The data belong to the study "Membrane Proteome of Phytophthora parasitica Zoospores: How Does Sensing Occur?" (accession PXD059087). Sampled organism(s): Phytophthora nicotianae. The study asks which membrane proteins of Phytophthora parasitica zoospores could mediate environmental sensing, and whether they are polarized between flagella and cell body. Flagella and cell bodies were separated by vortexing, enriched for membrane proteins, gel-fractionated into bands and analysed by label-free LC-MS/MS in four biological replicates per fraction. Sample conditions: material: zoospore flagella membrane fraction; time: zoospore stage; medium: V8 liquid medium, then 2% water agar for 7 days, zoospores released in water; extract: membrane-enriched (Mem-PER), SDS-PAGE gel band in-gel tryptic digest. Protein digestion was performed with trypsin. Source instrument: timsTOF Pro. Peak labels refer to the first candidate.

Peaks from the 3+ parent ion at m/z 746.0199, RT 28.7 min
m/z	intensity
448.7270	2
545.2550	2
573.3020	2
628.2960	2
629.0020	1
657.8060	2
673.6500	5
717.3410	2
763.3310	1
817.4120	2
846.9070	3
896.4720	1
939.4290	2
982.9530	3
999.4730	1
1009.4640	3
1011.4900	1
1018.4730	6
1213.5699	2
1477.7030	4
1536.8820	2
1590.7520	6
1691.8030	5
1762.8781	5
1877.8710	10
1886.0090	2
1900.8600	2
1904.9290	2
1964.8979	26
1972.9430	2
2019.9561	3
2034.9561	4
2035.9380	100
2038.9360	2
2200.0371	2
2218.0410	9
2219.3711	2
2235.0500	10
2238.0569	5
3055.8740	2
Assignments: {"896.4720": "y(7)", "1011.4900": "y(8)", "657.8060": "y(11)(2+)", "1590.7520": "y(13)", "1691.8030": "y(14)", "1877.8710": "y(16)", "939.4290": "y(16)(2+)", "1964.8979": "y(17)", "982.9530": "y(17)(2+)", "2035.9380": "y(18)", "1018.4730": "y(18)(2+)", "545.2550": "b(6)", "1009.4640": "y(18)-H2O(2+)", "628.2960": "b(7)-H2O"}
Best candidate: SIASDATLYTDSN[+0.9840]GLEFM[+15.9949]KR
Match confidence: strong, 90%
Theoretical neutral mass: 2235.0365 Da
Precursor error: +0.6 ppm
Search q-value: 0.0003
Neutral mass: 2235.038 Da